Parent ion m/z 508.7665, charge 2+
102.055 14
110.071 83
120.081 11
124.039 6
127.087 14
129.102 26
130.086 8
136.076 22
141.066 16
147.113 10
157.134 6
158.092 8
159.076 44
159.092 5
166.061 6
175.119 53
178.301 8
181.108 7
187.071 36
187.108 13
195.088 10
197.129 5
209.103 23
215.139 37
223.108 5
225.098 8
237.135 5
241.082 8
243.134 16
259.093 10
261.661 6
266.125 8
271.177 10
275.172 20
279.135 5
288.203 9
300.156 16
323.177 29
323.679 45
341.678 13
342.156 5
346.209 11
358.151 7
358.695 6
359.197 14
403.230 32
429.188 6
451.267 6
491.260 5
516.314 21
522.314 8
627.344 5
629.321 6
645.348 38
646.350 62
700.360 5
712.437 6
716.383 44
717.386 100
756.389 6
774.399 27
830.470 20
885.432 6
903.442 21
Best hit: IEEELGAGAK (99%)
Modified residues: none; Calculated mass: 1015.5186 Da; Bonds covered: 7 of 9; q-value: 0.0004; Organism: Scylla paramamosain; Order taken from the database: G8-A9
Matched peaks: {"a2": 215.14, "y5": 403.23, "y8": 774.40, "y1-18": 129.10, "y9": 903.44, "y6": 516.31, "y3": 275.17, "b2": 243.13, "Imm-E": 102.06, "y4": 346.21, "y1": 147.11, "y1-17": 130.09, "y8-18": 756.39, "y9-18": 885.43, "y7-18": 627.34}
Likely interfering peptide: DAIAHGYIR, 2+, precursor 508.27. Ions: y1 175.12, b2 187.07, y2 288.20, b3 300.16, y3 451.27, y5 645.35, y6 716.38

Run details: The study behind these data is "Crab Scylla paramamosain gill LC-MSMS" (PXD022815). Taxon: Scylla paramamosain. The proteins underwent trypsin digestion. Instrument: Orbitrap Fusion Lumos; fragmentation: HCD.